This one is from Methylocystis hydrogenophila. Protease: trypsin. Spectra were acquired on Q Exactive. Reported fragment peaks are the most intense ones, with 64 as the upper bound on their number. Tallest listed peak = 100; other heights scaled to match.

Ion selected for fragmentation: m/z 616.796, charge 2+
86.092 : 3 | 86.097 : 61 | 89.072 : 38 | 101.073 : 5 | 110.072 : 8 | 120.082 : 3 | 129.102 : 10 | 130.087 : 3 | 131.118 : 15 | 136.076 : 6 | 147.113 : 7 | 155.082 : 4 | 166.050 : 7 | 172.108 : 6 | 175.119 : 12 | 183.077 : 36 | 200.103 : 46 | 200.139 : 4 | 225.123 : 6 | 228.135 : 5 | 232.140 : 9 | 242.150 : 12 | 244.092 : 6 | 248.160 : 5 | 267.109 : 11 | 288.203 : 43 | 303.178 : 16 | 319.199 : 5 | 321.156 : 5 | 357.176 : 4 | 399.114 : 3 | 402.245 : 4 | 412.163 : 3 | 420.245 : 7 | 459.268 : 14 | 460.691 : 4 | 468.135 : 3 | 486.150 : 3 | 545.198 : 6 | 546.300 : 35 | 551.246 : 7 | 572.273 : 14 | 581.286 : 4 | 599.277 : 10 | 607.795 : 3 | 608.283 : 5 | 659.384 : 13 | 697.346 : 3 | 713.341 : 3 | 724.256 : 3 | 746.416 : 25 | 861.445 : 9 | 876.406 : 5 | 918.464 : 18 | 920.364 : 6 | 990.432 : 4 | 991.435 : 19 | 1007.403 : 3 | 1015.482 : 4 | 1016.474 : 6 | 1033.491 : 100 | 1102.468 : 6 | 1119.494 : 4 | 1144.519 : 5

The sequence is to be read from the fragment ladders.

Precursor m/z 616.796, charge 2+, neutral mass 1231.577 Da.

y-ion series, C-terminus onward, starting at 19.018 (water plus a proton):
y1 175.119: +156.101 = R
y2 232.140: +57.021 = G
y3 303.178: +71.038 = A
y4 402.245: +99.067 = V
y5 459.268: +57.023 = G
y6 546.300: +87.032 = S
y7 659.384: +113.084 = L/I
y8 746.416: +87.032 = S
y9 861.445: +115.029 = D
y10 918.464: +57.019 = G
y11 1033.491: +115.027 = D
Mass difference, last y ion to MH+: 199.09 = a gap that could be A + Q

These singly charged ions give only part of the sequence: [199.09]DGDSLSGVAGR. Each L may be isoleucine.

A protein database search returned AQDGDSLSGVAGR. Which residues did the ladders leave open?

199.09 Da is AQ, whose residues add up to 199.096.
Whole peptide: calculated 1231.579 Da, measured 1231.577.

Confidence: very strong
What each peak is:
y_11 1033.491
imm L/I 86.097
b_2 200.103
b_2-NH3 183.077
y_6 546.300
y_8 746.416
y_10 918.464
y_3 303.178
y_5 459.268
y_12-H2O^2+ 572.273
y_7 659.384
y_1 175.119
y_2 232.140
y_9 861.445
QD internal 244.092
y_11-NH3 1016.474
a_2 172.108
y_12-NH3 1144.519
p-NH3^2+ 608.283
GVA internal 228.135
imm Q 101.073
y_11-H2O 1015.482
y_4 402.245
p-H2O^2+ 607.795